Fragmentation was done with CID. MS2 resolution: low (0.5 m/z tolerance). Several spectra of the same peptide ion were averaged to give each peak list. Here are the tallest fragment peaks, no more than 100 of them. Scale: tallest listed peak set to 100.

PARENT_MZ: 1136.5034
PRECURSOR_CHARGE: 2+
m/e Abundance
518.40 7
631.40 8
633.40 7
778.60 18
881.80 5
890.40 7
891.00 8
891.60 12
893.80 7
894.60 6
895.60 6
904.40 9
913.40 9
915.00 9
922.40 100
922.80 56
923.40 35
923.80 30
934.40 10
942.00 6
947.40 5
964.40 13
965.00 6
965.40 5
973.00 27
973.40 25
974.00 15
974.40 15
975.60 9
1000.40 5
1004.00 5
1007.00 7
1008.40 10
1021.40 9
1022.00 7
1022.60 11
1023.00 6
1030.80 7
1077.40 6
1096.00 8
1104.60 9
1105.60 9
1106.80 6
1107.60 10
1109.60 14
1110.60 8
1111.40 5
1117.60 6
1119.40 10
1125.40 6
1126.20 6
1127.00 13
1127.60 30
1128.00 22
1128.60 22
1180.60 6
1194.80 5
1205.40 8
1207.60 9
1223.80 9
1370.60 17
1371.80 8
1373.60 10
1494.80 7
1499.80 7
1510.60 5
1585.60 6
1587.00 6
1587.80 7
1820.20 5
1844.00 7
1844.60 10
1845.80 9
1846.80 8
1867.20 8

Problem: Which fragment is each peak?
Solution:
518.40 y4
631.40 y5
778.60 y6
1008.40 y8
1109.60 y9
1223.80 y10
1370.60 y11
1499.80 y12
922.40 y15^2+
973.00 y16^2+
1494.80 b13
913.40 y15-H2O^2+
1021.40 y17-H2O^2+ or a9
1127.60 prec-H2O^2+
1110.60 y9 13C

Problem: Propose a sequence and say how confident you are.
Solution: IVDTPC(+57.02)SEM(+15.99)NTDDFLEEIK
Est. probability: 0.99
Other possibilities: none found

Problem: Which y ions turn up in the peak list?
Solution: y4, y5, y6, y8, y9, y10, y11, y12, y15 and y16.